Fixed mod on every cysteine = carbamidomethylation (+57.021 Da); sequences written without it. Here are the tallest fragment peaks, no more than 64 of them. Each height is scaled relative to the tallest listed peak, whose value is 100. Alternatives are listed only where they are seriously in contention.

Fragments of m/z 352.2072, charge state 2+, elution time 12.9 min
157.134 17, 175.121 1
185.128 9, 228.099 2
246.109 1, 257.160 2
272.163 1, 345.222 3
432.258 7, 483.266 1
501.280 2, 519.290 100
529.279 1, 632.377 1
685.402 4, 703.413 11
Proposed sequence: AISSAVR
ID confidence: secure
Theoretical neutral mass: 702.4024 Da
Precursor error: -3.7 ppm
Intensity explained: 96%
Bond coverage: 5 of 6
Residues whose order the peaks leave open: A5-V6
Fragment ions:
157.134 17 (a2), 175.121 1 (y1)
185.128 9 (b2), 228.099 2 (int(SSA-H2O))
246.109 1 (int(SSA)), 257.160 2 (y2-NH3)
272.163 1 (b3), 345.222 3 (y3)
432.258 7 (y4), 483.266 1 (n/a)
501.280 2 (y5-H2O), 519.290 100 (y5)
529.279 1 (n/a), 632.377 1 (y6)
685.402 4 (n/a), 703.413 11 (p)

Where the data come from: Cleavage enzyme: trypsin.